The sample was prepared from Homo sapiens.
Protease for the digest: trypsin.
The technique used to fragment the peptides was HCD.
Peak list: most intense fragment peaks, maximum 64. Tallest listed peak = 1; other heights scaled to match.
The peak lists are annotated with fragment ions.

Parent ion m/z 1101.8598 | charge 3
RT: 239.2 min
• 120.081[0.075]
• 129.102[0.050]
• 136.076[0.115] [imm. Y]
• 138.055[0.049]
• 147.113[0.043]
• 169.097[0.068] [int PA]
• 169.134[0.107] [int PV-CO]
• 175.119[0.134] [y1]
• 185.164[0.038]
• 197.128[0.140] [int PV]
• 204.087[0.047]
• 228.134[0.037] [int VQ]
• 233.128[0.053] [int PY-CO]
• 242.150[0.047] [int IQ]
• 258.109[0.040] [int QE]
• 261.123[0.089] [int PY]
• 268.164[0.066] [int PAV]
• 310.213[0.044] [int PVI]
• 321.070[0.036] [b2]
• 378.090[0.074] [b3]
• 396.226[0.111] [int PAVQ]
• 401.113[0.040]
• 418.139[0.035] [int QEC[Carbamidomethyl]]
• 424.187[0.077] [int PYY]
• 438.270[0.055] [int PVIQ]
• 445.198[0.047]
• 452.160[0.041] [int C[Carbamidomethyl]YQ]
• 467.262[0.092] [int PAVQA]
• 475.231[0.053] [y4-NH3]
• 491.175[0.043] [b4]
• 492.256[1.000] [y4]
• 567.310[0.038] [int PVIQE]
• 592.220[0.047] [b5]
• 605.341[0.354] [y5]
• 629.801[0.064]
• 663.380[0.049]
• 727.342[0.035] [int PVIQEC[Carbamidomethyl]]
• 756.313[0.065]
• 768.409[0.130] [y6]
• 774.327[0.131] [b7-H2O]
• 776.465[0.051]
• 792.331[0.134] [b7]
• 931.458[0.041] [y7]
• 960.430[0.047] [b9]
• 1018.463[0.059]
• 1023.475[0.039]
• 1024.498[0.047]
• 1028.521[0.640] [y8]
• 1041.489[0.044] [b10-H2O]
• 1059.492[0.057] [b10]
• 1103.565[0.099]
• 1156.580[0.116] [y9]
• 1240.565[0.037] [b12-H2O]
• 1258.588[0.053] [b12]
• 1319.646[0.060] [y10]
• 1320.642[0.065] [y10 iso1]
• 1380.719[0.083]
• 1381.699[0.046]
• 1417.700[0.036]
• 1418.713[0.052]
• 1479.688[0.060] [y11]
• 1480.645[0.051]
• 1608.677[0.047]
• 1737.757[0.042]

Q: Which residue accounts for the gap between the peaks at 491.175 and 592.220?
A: Difference 101.045, in line with threonine (T) (residue mass 101.048).

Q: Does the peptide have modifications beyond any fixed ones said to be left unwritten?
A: Yes, the peptide is modified: carbamidomethylation on C1, carbamidomethylation on C2 and carbamidomethylation on C18.

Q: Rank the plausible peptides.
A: C[Carbamidomethyl]C[Carbamidomethyl]GLTSLPAVQAPVIQEC[Carbamidomethyl]YQPYYLPGYR (confidence 0.99)

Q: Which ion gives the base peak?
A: That peak, m/z 492.256, is y4: the last 4 residues (PGYR), charge 1+.

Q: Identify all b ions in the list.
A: b2, b3, b4, b5, b7, b9, b10 and b12.

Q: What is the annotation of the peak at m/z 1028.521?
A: What appears at m/z 1028.521 is y8, namely the last 8 residues (PYYLPGYR), charge 1+.

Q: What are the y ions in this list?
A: y1, y4, y5, y6, y7, y8, y9, y10 and y11.